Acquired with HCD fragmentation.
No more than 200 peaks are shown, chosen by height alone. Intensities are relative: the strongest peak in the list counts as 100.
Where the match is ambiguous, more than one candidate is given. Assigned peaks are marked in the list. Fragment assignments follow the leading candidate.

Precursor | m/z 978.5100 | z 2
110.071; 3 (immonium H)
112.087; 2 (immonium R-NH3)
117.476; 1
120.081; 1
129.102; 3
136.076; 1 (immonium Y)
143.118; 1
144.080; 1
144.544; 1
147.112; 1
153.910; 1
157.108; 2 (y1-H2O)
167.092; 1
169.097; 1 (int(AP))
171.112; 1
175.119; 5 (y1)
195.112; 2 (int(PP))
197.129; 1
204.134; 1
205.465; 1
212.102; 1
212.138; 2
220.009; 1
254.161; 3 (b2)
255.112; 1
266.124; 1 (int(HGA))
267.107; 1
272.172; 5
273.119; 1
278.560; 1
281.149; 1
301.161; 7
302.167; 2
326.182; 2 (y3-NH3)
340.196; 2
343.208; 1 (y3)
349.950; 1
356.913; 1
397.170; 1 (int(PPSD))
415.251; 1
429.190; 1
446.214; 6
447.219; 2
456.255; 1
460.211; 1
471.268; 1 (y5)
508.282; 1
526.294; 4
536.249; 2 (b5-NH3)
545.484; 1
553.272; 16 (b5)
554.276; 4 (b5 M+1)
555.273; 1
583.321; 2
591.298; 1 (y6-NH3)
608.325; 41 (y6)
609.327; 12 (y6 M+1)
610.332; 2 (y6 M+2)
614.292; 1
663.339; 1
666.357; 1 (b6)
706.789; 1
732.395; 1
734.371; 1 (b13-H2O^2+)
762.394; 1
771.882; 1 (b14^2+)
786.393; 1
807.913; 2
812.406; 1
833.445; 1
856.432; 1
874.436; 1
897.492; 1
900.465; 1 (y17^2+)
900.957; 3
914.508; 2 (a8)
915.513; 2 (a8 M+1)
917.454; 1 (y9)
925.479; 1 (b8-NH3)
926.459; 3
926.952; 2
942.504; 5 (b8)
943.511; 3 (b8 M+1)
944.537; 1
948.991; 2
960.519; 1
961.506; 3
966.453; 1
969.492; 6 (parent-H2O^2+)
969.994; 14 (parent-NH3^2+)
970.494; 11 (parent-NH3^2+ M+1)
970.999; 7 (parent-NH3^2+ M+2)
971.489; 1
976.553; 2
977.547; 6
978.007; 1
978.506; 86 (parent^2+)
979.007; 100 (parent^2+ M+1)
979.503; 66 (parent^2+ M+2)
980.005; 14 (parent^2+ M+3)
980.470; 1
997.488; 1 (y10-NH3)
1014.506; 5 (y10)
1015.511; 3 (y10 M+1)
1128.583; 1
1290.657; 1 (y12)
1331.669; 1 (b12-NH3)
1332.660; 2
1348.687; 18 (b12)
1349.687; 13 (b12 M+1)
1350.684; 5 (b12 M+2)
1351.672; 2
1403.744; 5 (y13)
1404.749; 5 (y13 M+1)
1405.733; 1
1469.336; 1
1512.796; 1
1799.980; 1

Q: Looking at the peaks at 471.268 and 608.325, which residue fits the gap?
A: That is a gap of 137.057, so it matches histidine (H) (residue mass 137.059).

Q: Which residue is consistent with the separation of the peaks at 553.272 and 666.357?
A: Observed difference: 113.085. Matching residue: leucine or isoleucine (L/I). Residue mass: 113.084.

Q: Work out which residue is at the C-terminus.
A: It is arginine (R).

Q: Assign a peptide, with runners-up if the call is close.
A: RPPSDLYLPPPDHGAPAR
ID confidence: 99%

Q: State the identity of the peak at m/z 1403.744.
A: The identity of the m/z 1403.744 peak is y13: the last 13 residues (LYLPPPDHGAPAR), charge 1+.

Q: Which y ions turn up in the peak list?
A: y1, y3, y5, y6, y9, y10, y12, y13 and y17.